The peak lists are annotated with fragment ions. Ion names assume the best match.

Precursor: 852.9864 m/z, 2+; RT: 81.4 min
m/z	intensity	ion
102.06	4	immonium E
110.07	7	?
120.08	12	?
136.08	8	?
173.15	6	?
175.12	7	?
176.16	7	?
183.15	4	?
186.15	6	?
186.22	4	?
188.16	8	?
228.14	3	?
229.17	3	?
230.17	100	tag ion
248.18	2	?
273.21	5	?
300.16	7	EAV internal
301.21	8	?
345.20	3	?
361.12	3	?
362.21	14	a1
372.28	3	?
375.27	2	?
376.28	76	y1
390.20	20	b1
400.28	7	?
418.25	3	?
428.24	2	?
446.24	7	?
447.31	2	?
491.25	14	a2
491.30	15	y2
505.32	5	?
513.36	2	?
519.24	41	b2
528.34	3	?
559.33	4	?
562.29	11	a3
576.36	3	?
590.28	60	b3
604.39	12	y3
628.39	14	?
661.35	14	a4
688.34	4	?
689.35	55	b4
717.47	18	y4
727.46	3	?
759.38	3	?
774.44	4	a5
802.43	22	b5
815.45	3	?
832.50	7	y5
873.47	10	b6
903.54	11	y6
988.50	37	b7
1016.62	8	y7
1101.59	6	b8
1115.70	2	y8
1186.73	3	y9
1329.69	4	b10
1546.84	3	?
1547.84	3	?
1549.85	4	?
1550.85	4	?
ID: [TMT6plex]-C[Carbamidomethyl]EAVIADILDK[TMT6plex] - confident, 99%
PTMs: a TMT 6/10/11-plex tag on the N-terminus, carbamidomethylation on C1 and a TMT 6/10/11-plex tag on K11; Mass error: +2.9 ppm; Bonds covered: 10 of 10; Source protein: Peroxisomal multifunctional enzyme type 2 (Hsd17b4, P51660); Position in protein: 424-434; Protein's organism: Mus musculus; Neutral mass: 1703.958 Da

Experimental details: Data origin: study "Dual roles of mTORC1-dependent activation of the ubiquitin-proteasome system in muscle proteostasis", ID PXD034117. Sample from Mus musculus. Recorded for this sample: material: skeletal muscle. Digestion enzyme: trypsin. These spectra were measured on Q Exactive HF.